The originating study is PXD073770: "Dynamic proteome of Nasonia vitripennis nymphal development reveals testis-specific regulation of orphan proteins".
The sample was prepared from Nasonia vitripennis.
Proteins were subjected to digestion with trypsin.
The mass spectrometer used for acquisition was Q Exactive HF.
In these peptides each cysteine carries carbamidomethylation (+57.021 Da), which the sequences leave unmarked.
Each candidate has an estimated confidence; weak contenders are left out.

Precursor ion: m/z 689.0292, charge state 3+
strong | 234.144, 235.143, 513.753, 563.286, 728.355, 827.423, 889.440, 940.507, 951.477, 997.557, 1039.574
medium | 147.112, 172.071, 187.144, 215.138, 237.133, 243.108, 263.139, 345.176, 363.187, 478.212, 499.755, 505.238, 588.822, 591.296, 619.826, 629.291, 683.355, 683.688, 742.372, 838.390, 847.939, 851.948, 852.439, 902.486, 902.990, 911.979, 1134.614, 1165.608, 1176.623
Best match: NGAKEELFHVLVHLDESK
Assignment confidence: almost certain, 99%
Mods: none
Elemental formula: C92H145N25O29
Error: +0.9 ppm
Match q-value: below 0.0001
Protein match: Apolipophorins (100120378, A0A7M7G5E8)
Position in protein: 2416-2433
Measured neutral mass: 2064.066 Da
Order not shown by the fragments: N1-G2
Peak annotations:
  147.11 y(1)
  172.07 b(2)
  234.14 y(2)
  237.13 int(HV)
  243.11 b(3)
  345.18 y(3)-H2O
  363.19 y(3)
  478.21 y(4)
  505.24 b(9)-NH3++
  513.75 b(9)++
  563.29 b(10)++
  588.82 y(10)++
  591.30 y(5)
  619.83 b(11)++
  629.29 b(6)
  683.36 parent-NH3+++
  683.69 parent-NH3+++ iso1
  728.36 y(6)
  742.37 b(7)
  827.42 y(7)
  847.94 y(14)++
  851.95 b(15)++
  889.44 b(8)
  911.98 y(15)++
  940.51 y(8)
  951.48 b(17)-NH3++
  1039.57 y(9)
  1176.62 y(10)